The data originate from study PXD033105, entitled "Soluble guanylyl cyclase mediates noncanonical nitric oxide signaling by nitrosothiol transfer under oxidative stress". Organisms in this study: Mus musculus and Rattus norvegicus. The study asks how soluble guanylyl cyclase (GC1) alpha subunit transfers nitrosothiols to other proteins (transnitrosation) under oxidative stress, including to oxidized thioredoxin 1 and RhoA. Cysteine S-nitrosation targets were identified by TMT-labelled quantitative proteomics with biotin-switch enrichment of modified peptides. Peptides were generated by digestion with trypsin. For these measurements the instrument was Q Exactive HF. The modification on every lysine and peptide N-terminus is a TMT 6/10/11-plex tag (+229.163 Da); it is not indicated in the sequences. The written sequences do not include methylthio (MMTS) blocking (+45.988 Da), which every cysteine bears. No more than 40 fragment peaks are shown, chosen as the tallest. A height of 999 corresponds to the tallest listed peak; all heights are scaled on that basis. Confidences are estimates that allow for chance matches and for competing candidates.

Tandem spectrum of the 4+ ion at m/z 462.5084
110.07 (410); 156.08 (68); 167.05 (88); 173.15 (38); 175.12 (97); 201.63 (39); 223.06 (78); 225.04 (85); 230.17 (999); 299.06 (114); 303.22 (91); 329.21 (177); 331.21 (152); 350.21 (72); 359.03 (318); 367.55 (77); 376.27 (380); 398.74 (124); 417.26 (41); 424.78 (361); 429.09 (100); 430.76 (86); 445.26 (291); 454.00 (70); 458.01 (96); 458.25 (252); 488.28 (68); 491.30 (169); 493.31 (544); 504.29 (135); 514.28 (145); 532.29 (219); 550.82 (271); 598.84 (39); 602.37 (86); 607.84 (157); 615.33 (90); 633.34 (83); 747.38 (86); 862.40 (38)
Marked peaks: 376.27 -> y1; 491.30 -> y2; 424.78 -> y3^2; 493.31 -> y4^2; 329.21 -> y4^3; 550.82 -> y5^2; 367.55 -> y5^3; 607.84 -> y6^2; 331.21 -> b1; 445.26 -> b2; 532.29 -> b3; 633.34 -> b4; 747.38 -> b5; 862.40 -> b6; 598.84 -> y6-18^2; 514.28 -> b3-18; 615.33 -> b4-18; 303.22 -> a1; 417.26 -> a2; 504.29 -> a3; 458.01 -> prec-18^4; 458.25 -> prec-17^4; 110.07 -> imm H; 230.17 -> whole tag
Interpretation: TNSTNN(+0.98)HKDK (98%)
Modifications: deamidation on N6
Formula: C69[13C]12H134N19[15N]3O26
Explained intensity: 78%
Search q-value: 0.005